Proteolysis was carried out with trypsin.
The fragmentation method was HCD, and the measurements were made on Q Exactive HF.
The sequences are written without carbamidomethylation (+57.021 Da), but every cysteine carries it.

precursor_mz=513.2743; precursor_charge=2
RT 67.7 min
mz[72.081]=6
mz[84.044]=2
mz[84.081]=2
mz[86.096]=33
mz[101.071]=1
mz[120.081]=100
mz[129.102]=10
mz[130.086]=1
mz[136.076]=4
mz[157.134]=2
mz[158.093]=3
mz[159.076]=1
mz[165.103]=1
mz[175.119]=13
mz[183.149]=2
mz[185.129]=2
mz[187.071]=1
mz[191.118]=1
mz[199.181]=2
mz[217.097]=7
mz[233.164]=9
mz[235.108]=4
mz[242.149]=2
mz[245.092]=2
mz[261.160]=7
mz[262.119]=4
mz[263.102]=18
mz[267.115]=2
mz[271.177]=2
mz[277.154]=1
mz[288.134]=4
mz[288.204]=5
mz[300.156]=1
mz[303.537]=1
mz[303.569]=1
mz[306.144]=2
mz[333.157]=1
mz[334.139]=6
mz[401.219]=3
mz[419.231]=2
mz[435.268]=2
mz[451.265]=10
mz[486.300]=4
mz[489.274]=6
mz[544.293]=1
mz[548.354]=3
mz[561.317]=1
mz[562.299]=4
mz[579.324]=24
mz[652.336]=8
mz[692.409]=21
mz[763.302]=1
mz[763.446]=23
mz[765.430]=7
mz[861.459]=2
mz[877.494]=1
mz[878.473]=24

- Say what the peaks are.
  175.119 -> y1 +R; 288.204 -> y2 +L; 451.265 -> y3 +Y; 579.324 -> y4 +Q; 692.409 -> y5 +L; 763.446 -> y6 +A; 878.473 -> y7 +N(+0.98); 263.102 -> b2 +FN(+0.98); 334.139 -> b3 +A; 158.093 -> y1-NH3; 271.177 -> y2-NH3; 561.317 -> y4-H2O; 562.299 -> y4-NH3; 245.092 -> b2-H2O; 235.108 -> a2; 306.144 -> a3; 157.134 -> AL-CO internal; 159.076 -> N(+0.98)A-CO internal; 185.129 -> AL internal; 187.071 -> N(+0.98)A internal; 242.149 -> LQ internal; 277.154 -> YL internal; 300.156 -> N(+0.98)AL internal; 84.044 -> immonium Q-NH3; 86.096 -> immonium L/I; 101.071 -> immonium Q; 120.081 -> immonium F; 136.076 -> immonium Y

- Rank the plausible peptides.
  FN(+0.98)ALQYLR
Estimated probability: 99%

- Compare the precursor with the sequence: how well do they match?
  Against the calculated m/z of 513.2744, the error is -0.1 ppm.